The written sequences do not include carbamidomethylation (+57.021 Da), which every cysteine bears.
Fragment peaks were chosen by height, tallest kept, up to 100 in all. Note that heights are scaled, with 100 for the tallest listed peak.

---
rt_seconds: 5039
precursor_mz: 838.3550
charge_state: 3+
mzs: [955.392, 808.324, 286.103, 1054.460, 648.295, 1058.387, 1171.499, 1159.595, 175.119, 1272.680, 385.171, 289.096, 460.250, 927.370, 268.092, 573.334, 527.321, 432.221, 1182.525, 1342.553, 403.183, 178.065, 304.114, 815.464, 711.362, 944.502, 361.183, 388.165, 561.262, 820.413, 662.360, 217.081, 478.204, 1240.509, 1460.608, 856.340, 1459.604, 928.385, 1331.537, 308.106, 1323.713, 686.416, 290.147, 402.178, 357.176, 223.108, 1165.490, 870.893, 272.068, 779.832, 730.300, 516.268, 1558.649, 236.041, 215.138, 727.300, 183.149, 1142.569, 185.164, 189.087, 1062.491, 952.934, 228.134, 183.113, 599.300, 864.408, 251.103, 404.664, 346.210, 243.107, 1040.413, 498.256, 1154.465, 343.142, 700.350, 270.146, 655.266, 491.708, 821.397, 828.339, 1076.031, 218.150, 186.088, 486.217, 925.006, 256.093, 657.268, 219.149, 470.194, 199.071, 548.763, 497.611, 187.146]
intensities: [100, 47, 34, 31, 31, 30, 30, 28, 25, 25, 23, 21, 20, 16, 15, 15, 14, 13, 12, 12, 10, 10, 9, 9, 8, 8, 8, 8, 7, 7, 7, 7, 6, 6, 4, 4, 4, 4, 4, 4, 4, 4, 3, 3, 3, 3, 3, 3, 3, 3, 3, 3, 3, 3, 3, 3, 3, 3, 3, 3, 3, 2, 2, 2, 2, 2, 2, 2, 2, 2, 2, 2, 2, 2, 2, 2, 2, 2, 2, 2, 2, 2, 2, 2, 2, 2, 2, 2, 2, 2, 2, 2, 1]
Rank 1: GSETSQHEAMICQVFCSEAADR, 99%
Chemical formula: C100H157N31O39S3 | Calculated mass: 2512.0417 Da | Mass error: +0.6 ppm | Matched intensity: 54% | Backbone bonds with an ion: 14 of 21 | From protein: Very long-chain specific acyl-CoA dehydrogenase, mitochondrial (NEMVEDRAFT_v1g226991, A7SA87) | Position in protein: 518-539 | Organism: Nematostella vectensis | Neutral mass: 2512.043 Da
Ions assigned:
y1+ 175.119
internal-TS 189.087
internal-SE-H2O 199.071
internal-SE 217.081
internal-QV 228.134
b3-H2O+ 256.093
internal-CQ 289.096
y2+ 290.147
internal-FC 308.106
y3+ 361.183
internal-CQV 388.165
internal-ICQ 402.178
y7++ 404.664
y4+ 432.221
y8++ 478.204
y5+ 561.262
y6+ 648.295
b12-H2O++ 657.268
b7+ 727.300
b13++ 730.300
b14++ 779.832
y7+ 808.324
b8+ 856.340
b9+ 927.370
y8+ 955.392
b10-H2O+ 1040.413
y9+ 1054.460
b11-NH3+ 1154.465
y10-NH3+ 1165.490
b11+ 1171.499
y10+ 1182.525
b12+ 1331.537
y11+ 1342.553
b13+ 1459.604
b13+ iso1 1460.608
b14+ 1558.649

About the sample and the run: The analysed material came from Nematostella vectensis. Proteolysis was carried out with trypsin. Mass spectrometer: Q Exactive. Fragmentation method: HCD.